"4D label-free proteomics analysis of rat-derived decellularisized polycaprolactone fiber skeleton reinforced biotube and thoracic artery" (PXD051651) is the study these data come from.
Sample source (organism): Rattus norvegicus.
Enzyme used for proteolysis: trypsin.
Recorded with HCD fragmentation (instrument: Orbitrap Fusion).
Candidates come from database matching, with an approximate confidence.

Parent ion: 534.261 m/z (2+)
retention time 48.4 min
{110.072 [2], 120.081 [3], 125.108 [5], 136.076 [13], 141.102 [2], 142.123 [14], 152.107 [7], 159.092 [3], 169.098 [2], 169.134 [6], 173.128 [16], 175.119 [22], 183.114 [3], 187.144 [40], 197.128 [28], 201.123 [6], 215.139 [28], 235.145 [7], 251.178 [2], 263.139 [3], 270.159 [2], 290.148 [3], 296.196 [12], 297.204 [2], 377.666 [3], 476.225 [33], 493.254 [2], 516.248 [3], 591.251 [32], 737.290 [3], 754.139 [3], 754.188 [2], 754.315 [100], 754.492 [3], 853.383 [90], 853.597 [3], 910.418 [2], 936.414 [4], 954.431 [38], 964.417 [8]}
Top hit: LTVYDWDR (prob. 0.99)
PTMs: none
Formula: C49H70N12O15
Monoisotopic mass: 1066.5084 Da
Explained intensity: 86%
Bonds covered: 7 of 7
Protein match: Myoferlin (Myof, A0ABK0LPZ8)
Organism: Rattus norvegicus
Stretches of unproven order: none
Matched peaks: 175.119: y1 | 290.148: y2 | 476.225: y3 | 591.251: y4 | 754.315: y5 | 853.383: y6 | 954.431: y7 | 215.139: b2 | 737.290: y5-17 | 936.414: y7-18 | 197.128: b2-18 | 296.196: b3-18 | 187.144: a2 | 173.128: int. TV-28 | 183.114: int. TV-18 | 201.123: int. TV | 235.145: int. VY-28 | 263.139: int. VY | 136.076: imm Y | 159.092: imm W